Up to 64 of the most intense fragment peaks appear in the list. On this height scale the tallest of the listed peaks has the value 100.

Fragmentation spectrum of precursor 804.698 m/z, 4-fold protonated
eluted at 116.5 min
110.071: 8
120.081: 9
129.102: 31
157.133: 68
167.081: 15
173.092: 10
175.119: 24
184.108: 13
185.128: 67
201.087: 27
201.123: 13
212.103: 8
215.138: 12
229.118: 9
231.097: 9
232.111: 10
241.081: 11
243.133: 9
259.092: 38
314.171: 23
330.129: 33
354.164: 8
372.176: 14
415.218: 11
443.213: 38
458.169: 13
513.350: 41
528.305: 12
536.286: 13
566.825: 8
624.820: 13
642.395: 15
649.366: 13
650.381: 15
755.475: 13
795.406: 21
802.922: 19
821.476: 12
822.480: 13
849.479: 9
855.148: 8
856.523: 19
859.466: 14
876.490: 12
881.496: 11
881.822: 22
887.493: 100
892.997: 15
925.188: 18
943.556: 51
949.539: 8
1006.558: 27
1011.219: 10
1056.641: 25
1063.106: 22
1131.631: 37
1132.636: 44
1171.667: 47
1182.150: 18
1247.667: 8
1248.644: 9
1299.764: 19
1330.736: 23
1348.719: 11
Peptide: LAEELPSLTHLNLSGNNLKDISTLEPLKR (99%)
Elemental formula: C141H239N39O46
Explained intensity: 74%
Backbone bonds with an ion: 21 of 28
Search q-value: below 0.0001
Source protein: Acidic leucine-rich nuclear phosphoprotein 32 family member B (Anp32b, Q9EST5)
Residues: 83-111
Stretches of unproven order: L1-A2, S7-L8, G15-L18, P26-K28
Assignments: 110.071 -> immonium H | 157.133 -> a2 | 173.092 -> int(AE-CO) | 175.119 -> y1 | 185.128 -> b2 | 201.087 -> int(AE) | 201.123 -> int(SL) | 215.138 -> int(LT) | 229.118 -> int(DI) | 231.097 -> int(EE-CO) | 241.081 -> int(EE-H2O) | 243.133 -> int(EL) | 259.092 -> int(EE) | 314.171 -> b3 | 330.129 -> int(AEE) | 354.164 -> int(EEL-H2O) | 372.176 -> int(EEL) | 415.218 -> a4 | 443.213 -> b4 | 513.350 -> y4 | 642.395 -> y5 | 649.366 -> int(PSLTHL) | 650.381 -> y11++ | 755.475 -> y6 | 849.479 -> y15++ | 855.148 -> y23+++ | 856.523 -> y7 | 887.493 -> y24+++ | 892.997 -> y16++ | 925.188 -> y25+++ | 943.556 -> y8 | 949.539 -> y17++ | 1006.558 -> y18++ | 1011.219 -> y27+++ | 1056.641 -> y9 | 1063.106 -> y19++ | 1131.631 -> y20++ | 1171.667 -> y10 | 1182.150 -> y21++ | 1299.764 -> y11 | 1330.736 -> y24++

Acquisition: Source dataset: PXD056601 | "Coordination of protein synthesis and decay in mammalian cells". Sampled organism(s): Mus musculus. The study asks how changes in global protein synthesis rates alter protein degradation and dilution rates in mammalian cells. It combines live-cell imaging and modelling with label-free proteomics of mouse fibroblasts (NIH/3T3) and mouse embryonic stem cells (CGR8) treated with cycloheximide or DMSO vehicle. The protease used was trypsin. Spectra were acquired by HCD fragmentation; the instrument was Orbitrap Exploris 480.